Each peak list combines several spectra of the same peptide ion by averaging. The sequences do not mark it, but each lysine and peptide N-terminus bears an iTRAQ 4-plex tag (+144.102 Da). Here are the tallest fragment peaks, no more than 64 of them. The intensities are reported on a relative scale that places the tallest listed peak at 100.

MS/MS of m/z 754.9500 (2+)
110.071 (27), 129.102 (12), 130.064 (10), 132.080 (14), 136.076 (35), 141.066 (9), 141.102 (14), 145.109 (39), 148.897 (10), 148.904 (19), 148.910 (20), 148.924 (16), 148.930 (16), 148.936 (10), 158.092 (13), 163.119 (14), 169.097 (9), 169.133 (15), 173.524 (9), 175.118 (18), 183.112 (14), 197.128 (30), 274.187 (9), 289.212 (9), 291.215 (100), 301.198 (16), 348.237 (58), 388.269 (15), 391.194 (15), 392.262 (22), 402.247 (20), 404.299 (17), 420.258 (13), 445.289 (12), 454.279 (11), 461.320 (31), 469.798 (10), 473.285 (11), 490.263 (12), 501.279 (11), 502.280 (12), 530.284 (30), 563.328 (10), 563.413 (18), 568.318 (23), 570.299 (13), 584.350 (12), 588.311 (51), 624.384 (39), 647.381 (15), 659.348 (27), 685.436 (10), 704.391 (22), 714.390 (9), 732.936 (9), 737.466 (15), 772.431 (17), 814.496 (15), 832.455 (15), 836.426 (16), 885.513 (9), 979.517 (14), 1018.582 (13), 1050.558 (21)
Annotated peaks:
- y1, 291.215
- y2, 348.237
- y3, 461.320
- y4, 624.384
- y5, 737.466
- b3, 473.285
- b4, 588.311
- b5, 659.348
- b6, 772.431
- b7, 885.513
- y1-17, 274.187
- b4-18, 570.299
- a3, 445.289
- imm Y, 136.076
- intact tag, 145.109
Candidate: TNLDALLYIGK
Match confidence: 99%
Mods: only the fixed ones
Calculated monoisotopic mass: 1507.8854 Da
Matched intensity: 39%
Backbone bonds with an ion: 8 of 10
Order taken from the database: T1-L3

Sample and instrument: Species sampled: Plasmodium falciparum. The peptide ions were fragmented by HCD.